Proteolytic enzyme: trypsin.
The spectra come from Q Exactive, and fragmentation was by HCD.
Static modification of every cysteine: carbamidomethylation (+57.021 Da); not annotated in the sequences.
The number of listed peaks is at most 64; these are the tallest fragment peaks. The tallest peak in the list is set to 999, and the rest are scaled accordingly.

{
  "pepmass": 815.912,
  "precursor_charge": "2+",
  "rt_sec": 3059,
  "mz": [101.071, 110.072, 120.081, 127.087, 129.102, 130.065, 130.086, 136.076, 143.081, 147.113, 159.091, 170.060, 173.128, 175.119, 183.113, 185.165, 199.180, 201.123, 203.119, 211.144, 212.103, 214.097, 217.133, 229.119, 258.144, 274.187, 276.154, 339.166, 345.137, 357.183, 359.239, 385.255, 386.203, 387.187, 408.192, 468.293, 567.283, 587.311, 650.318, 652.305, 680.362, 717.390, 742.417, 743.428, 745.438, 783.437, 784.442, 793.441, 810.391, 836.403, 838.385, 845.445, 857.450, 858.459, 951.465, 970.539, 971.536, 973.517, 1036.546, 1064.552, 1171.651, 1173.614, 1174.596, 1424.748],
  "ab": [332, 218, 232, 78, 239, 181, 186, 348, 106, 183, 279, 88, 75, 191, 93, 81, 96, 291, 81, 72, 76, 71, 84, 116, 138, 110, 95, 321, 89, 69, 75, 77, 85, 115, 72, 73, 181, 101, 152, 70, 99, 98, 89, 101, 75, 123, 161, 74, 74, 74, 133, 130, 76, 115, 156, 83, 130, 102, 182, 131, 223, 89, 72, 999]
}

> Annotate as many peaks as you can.
136.08 is imm Y, 101.07 is imm Q, 339.17 is b3-H2O+, 201.12 is a2+, 159.09 is imm W, 129.10 is y1-H2O+, 110.07 is imm H, 130.09 is y1-NH3+, 147.11 is y1+, 1036.55 is y8+, 567.28 is y4+, 951.47 is b8+, 258.14 is y2-H2O+, 838.39 is b7+, 1064.55 is b9+, 229.12 is b2+, 387.19 is y3-NH3+, 587.31 is y9++, 680.36 is y5+, 276.15 is y2+, 1173.61 is y9+, 386.20 is y3-H2O+, 793.44 is y6+, 810.39 is a7+, 652.31 is b6+, 357.18 is b3+

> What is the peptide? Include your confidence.
DLQTHGWLLYQEK
Conf.: almost certain, 99%

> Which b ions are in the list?
b2, b3, b6, b7, b8 and b9.

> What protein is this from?
ATP-dependent RNA helicase DHX29 (DHX29, Q7Z478), residues 1264 to 1276.